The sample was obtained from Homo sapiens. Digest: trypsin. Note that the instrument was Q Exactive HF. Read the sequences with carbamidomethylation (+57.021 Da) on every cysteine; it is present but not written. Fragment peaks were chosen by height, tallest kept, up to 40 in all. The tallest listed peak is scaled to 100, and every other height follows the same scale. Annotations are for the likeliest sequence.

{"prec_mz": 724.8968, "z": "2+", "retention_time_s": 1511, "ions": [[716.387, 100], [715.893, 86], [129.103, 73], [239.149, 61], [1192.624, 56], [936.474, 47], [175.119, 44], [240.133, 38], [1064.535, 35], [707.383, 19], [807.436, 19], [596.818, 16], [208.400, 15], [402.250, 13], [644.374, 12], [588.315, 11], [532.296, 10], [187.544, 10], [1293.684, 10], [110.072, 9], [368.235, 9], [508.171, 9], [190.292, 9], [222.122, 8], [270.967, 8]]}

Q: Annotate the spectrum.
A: y1 (175.119); b2-H2O (239.149); b2-NH3 (240.133); b3-NH3 (368.235); y3 (402.250); y9-NH3^2+ (588.315); y9^2+ (596.818); y5 (644.374); precursor-H2O^2+ (715.893); precursor-NH3^2+ (716.387); y6 (807.436); y7 (936.474); y8 (1064.535); y9 (1192.624)

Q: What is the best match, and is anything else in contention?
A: QKKQEYLEVQR, probability 99%

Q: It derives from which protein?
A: Hepatocyte growth factor-regulated tyrosine kinase substrate (HGS, O14964), residues 519 to 529.

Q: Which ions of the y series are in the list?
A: y1, y3, y5, y6, y7, y8 and y9.

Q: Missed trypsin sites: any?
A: Uncut after K2 and K3; total 2.

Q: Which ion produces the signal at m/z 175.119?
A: m/z 175.119 is y1: the last residue (R), charge 1+.